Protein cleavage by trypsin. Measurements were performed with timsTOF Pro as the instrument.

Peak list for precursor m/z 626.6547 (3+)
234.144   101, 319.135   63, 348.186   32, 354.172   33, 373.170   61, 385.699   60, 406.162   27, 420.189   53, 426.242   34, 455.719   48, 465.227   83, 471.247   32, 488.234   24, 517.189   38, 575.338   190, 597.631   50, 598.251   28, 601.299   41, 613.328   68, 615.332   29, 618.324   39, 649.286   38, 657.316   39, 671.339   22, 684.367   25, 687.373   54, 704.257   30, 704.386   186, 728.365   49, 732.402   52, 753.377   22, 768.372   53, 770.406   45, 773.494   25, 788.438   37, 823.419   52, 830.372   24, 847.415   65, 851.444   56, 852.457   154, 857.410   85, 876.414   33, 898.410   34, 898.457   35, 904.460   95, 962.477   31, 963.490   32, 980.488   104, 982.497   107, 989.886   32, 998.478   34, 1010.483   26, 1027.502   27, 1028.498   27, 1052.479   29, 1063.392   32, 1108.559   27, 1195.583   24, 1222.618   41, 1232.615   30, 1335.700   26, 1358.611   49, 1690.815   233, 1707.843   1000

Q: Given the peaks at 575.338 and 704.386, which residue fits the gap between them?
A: The gap amounts to 129.048; the matching residue is glutamate (E) at residue mass 129.043.

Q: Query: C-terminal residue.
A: It is lysine (K).

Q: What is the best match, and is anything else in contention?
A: AVDEKNLQEFEELVSK 0.99

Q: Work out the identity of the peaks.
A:
ion	m/z
y2	234.144
int. DEK	373.170
b7(2+)	385.699
int. EFE	406.162
int. EELV	471.247
y5	575.338
b6	657.316
y6	704.386
y12(2+)	732.402
b7-17	753.377
b7	770.406
y7	851.444
b15-18(2+)	857.410
b8	898.457
y8-18	962.477
y8	980.488
b9-17	1010.483
b9	1027.502
b9 iso1	1028.498
y9	1108.559
y11	1335.700
y14-17	1690.815
y14	1707.843